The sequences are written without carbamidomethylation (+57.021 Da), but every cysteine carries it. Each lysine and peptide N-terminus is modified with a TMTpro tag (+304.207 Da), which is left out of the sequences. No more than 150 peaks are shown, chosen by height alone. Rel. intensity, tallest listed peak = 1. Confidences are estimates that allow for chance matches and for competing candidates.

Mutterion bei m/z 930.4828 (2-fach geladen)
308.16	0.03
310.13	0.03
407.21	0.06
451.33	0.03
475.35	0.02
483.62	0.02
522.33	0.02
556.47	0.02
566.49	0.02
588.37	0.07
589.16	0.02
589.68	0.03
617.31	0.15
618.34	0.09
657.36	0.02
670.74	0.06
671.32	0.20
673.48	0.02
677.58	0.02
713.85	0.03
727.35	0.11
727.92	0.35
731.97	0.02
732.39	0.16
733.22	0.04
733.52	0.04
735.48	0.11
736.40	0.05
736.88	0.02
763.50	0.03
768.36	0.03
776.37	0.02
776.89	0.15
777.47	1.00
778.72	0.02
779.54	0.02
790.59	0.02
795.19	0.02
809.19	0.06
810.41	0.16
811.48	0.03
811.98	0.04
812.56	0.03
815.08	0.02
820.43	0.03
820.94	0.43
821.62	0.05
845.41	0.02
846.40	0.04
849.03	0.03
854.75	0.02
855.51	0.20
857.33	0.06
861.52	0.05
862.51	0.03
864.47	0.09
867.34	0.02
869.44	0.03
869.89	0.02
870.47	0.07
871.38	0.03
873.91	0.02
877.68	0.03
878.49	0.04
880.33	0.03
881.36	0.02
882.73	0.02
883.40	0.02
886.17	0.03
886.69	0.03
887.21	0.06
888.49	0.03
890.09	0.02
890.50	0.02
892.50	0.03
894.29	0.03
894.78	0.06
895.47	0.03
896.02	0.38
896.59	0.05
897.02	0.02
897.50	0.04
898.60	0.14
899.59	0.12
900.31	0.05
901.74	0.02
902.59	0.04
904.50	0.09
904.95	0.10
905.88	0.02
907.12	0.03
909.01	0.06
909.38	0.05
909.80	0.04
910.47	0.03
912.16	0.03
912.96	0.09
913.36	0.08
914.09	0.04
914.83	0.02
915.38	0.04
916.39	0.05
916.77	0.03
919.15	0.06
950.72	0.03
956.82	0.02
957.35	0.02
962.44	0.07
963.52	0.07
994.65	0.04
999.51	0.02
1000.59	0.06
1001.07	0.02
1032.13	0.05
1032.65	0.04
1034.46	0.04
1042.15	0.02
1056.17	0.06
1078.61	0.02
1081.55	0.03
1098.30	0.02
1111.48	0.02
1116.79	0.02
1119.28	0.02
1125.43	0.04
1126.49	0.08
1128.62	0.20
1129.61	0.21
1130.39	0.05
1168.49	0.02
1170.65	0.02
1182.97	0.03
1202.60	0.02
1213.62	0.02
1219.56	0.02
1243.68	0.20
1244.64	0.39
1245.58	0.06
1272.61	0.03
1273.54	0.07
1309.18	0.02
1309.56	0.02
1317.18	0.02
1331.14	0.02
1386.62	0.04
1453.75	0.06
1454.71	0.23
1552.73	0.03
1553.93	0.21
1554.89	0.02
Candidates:
  GILFYTEDPIVSSD, probability 90%
Theoretical neutral mass: 1858.9525 Da | Precursor mass error: -0.8 ppm | Bond coverage: 9 of 13 | Species: Streptomyces formicae | Precursor neutral mass: 1858.951 Da | Specificity: one end was not made by the enzyme | Stretches of unproven order: G1-I2, P9-I10, S12-D14
Marked peaks:
1243.68  b8
1128.62  b7
732.39  y7
617.31  y6
898.60  b5
735.48  b4
588.37  b3
962.44  y9
407.21  y4
1453.75  b10
736.40  b4+i
1125.43  y10
733.22  y7+i
308.16  y3
1272.61  y11
999.51  b6
475.35  b2

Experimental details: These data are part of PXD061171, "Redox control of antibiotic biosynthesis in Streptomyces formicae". Organism of origin: Streptomyces formicae. Sample conditions: material: whole-cell biomass; medium: SFM agar; time: 5 days growth. The protein sample was treated with trypsin for digestion. The mass spectrometer used was Orbitrap Eclipse, with CID as the fragmentation method. Fragment tolerance: 0.5 m/z.